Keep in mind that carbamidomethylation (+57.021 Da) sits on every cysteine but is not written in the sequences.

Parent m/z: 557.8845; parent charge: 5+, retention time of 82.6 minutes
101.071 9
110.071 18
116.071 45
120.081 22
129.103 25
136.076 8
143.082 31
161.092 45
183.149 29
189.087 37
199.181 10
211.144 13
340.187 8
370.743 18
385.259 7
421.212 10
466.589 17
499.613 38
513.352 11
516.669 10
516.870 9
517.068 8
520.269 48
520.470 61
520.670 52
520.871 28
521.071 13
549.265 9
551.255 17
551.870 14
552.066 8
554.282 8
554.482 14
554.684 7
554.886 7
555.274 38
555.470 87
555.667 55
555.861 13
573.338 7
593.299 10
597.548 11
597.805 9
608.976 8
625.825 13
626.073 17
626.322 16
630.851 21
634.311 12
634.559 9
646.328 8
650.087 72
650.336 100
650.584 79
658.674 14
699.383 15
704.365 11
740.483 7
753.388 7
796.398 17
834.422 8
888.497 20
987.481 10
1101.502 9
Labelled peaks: 385.259 y3; 513.352 y4; 740.483 y7; 370.743 y7(2+); 573.338 y10(2+); 630.851 y11(2+); 699.383 y12(2+); 466.589 y12(3+); 499.613 y13(3+); 658.674 y17(3+); 704.365 y18(3+); 753.388 y19(3+); 796.398 y20(3+); 520.269 y22(5+); 189.087 b2; 161.092 a2; 554.282 parent-H2O(5+); 554.482 parent-NH3(5+); 340.187 internal PIE; 101.071 immonium Q; 110.071 immonium H; 120.081 immonium F; 136.076 immonium Y; 520.470 y22(5+) M+1; 520.670 y22(5+) M+2; 520.871 y22(5+) M+3; 554.684 parent-NH3(5+) M+1; 554.886 parent-NH3(5+) M+2
Proposed peptides:
1. STPIEFHSFQDVHDLYEGGIKLPR - 99%
Matched intensity: 40%
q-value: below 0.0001

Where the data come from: The protein sample was treated with trypsin for digestion. Tandem mass spectra were obtained on Orbitrap Exploris 480 by means of HCD fragmentation.